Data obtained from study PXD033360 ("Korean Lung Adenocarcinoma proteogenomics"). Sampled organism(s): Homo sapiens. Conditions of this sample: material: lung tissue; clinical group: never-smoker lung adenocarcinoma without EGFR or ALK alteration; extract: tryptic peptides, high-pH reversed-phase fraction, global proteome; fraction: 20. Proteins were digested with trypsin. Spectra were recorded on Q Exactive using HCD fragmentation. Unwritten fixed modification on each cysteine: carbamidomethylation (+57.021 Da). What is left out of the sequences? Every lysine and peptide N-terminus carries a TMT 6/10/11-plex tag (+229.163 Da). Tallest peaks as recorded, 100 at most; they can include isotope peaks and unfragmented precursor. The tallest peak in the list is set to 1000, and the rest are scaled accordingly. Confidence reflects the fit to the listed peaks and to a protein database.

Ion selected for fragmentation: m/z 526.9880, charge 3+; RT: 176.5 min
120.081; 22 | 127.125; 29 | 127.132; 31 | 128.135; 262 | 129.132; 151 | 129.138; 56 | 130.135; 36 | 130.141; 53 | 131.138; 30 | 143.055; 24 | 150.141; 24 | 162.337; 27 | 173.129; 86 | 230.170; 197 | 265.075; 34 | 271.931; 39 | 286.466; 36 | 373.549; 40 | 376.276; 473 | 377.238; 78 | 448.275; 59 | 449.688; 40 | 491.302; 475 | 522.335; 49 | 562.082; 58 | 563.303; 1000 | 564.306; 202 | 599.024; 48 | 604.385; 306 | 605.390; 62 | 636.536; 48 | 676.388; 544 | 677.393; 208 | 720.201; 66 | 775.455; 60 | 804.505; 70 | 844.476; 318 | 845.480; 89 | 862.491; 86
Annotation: 376.276 -> y1 +K; 491.302 -> y2 +D; 604.385 -> y3 +L; 804.505 -> y5 +SI; 377.238 -> b1 +F; 448.275 -> b2 +A; 563.303 -> b3 +D; 676.388 -> b4 +I; 775.455 -> b5 +V; 862.491 -> b6 +S; 844.476 -> b6-H2O; 120.081 -> imm(F); 230.170 -> tag ion; 127.125 -> reporter; 127.132 -> reporter; 128.135 -> reporter; 129.132 -> reporter; 129.138 -> reporter; 130.135 -> reporter; 130.141 -> reporter; 131.138 -> reporter; 564.306 -> b3+i; 605.390 -> y3+i; 677.393 -> b4+i; 845.480 -> b6-H2O+i
Sequence: FADIVSILDK (very strong)
Calculated monoisotopic mass: 1577.9434 Da
Intensity explained: 89%
Cleavages seen: 9 of 9
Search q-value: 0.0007
Precursor neutral mass: 1577.942 Da
Stretches of unproven order: none